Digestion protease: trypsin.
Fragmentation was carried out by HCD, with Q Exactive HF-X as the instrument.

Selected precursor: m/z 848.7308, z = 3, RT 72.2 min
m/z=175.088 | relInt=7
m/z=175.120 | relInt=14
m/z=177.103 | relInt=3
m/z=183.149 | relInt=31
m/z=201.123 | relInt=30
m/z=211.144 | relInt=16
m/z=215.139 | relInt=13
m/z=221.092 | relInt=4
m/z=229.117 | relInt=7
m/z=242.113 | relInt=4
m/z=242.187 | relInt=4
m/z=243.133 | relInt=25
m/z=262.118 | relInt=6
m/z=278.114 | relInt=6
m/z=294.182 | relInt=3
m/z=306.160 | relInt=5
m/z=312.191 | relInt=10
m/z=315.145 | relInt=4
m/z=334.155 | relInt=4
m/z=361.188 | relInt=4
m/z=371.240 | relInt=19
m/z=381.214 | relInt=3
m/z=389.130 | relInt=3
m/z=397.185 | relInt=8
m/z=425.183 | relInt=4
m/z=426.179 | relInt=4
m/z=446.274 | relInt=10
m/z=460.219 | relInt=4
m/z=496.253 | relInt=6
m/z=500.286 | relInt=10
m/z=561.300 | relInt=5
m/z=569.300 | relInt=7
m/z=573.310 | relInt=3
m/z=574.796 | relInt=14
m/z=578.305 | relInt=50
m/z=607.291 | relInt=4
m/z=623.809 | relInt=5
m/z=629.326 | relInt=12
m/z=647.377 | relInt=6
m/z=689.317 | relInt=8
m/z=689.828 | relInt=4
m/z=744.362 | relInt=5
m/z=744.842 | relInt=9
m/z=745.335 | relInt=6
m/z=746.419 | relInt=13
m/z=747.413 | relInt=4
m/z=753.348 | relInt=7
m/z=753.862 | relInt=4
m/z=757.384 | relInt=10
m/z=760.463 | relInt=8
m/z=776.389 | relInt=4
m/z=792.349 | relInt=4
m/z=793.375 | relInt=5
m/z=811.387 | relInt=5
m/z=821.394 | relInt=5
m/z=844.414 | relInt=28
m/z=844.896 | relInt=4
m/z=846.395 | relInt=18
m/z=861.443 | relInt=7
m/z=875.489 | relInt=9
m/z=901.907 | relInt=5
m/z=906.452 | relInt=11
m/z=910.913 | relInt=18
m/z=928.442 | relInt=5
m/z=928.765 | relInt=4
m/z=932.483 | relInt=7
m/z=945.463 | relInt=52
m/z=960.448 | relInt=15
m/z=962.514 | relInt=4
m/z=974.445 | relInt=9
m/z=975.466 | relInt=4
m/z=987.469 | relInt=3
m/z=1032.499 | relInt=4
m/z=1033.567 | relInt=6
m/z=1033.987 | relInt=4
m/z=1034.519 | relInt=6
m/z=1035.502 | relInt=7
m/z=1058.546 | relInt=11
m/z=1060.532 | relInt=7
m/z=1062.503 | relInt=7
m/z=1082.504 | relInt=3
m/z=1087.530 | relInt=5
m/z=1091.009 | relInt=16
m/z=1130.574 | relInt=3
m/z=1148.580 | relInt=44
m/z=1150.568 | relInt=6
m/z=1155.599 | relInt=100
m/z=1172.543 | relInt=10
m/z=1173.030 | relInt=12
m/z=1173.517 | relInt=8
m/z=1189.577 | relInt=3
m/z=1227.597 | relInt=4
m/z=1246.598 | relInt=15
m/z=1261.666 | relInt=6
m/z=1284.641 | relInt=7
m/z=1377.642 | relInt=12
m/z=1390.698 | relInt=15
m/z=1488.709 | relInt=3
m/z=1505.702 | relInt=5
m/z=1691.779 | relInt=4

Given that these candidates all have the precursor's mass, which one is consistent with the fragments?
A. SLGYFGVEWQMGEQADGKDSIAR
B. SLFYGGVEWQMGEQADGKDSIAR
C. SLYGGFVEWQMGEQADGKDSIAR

C.

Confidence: 99%
Fragment ions: 201.123: b2+, 844.414: y8-NH3+, 910.913: y16++, 846.395: y15++, 1091.009: y20++, 1246.598: y12+, 960.448: y17++, 175.120: y1+, 746.419: y7+, 1377.642: y13+, 1172.543: y21++, 446.274: y4+, 744.842: y14-NH3++, 689.317: y13++, 753.348: y14++, 1060.532: y10+, 861.443: y8+, 1062.503: y19++, 932.483: y9+, 278.114: internal-YGG, 262.118: internal-GGF, 901.907: y16-H2O++, 623.809: y12++, 744.362: y14-H2O++, 1505.702: y14+, 561.300: y5+, 361.188: internal-GGFV, 1033.987: y18++, 1691.779: y15+, 460.219: b5-H2O+, 425.183: internal-YGGF, 607.291: b6-H2O+, 1082.504: y20-NH3++, 1189.577: y11+
Further peaks fit a co-eluting peptide: LEIKYIDSADLEPITSQEEPVR, 3+, precursor 849.10. Ions: 243.133: b2+, 371.240: y3+, 500.286: y4+, 629.326: y5+, 647.377: b5+, 757.384: y6+, 760.463: b6+, 875.489: b7+, 945.463: y8+, 962.514: b8+, 1058.546: y9+, 1148.580: b10+, 1155.599: y10+, 1261.666: b11+, 1284.641: y11+